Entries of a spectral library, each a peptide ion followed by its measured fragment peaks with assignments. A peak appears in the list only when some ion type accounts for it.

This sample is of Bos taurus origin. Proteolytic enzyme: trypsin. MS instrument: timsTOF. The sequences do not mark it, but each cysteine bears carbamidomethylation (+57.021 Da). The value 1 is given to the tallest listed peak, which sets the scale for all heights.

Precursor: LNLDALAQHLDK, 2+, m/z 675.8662
300.156   0.16 "int(LDA)"
341.218   0.13 "b3+"
375.220   0.17 "y3+"
414.198   0.12 "int(NLDA)"
439.209   0.13 "b4-NH3+"
512.274   0.49 "y4+"
619.327   0.24 "y11++"
640.328   0.68 "y5+"
711.382   0.53 "y6+"
824.457   0.35 "y7+"
878.489   0.07 "y8-NH3+"
895.490   1.00 "y8+"
993.502   0.12 "y9-NH3+"
1010.514   0.81 "y9+"
1105.592   0.11 "y10-H2O+"
1123.611   0.10 "y10+"
1237.648   0.14 "y11+"
Estimated probability: 99%